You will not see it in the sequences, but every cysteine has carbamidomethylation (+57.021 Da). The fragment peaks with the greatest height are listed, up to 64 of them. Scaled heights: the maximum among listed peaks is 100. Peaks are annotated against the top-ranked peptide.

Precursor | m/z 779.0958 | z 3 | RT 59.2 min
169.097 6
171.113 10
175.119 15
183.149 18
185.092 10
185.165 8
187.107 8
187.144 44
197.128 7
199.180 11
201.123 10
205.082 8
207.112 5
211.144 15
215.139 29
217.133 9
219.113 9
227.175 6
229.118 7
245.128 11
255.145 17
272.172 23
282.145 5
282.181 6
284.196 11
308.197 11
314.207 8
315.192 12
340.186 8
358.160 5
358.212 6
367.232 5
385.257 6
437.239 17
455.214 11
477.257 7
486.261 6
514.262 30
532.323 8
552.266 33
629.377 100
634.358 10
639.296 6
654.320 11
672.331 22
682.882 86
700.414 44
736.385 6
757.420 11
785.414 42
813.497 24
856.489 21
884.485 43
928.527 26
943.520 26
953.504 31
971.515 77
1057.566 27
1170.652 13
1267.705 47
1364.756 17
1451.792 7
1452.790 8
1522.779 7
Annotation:
int AP	169.097
y1	175.119
int PL-CO	183.149
int SP	185.092
int VS	187.107
int TL-CO	187.144
int TL-H2O	197.128
int DL-CO	201.123
int PL	211.144
int TL	215.139
int PF-CO	217.133
int DL	229.118
int PF	245.128
y2-NH3	255.145
y2	272.172
int SPP	282.145
int LAP	282.181
int PPL	308.197
int TLV	314.207
y5^2	315.192
int PLE	340.186
int LED	358.160
int PFL	358.212
y3	385.257
int PPLE	437.239
int PLED	455.214
b9-H2O^2	477.257
b9^2	486.261
b4	514.262
y4	532.323
int PPLED	552.266
y5	629.377
y11^2	634.358
b6-H2O	654.320
b6	672.331
y12^2	682.882
y6	700.414
a7	757.420
b7	785.414
y7	813.497
a8	856.489
b8	884.485
y8	928.527
a9	943.520
b9-H2O	953.504
b9	971.515
y9	1057.566
y10	1170.652
y11	1267.705
y12	1364.756
y13	1451.792
y13 iso1	1452.790
b14	1522.779
Interpretation: RLEDGTLVSPPLEDLAPFLPR
Reliability: near certain, 99%
Mods: none
Intensity explained: 93%
From protein: Acetolactate synthase isozyme 2 large subunit (ilvG_1, C7G9D7)
Neutral mass: 2334.266 Da
Order not fixed by the main ion series: R1-D4, G5-T6

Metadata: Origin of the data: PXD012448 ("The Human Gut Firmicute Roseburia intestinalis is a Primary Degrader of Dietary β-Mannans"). Derived from Roseburia intestinalis L1-82. Experimental condition: strain: L1-82; genome: PRJNA30005; medium: YCFA with 0.5% glucose; time: mid-exponential phase. For digestion, trypsin was used. Spectra were recorded on Q Exactive using HCD fragmentation.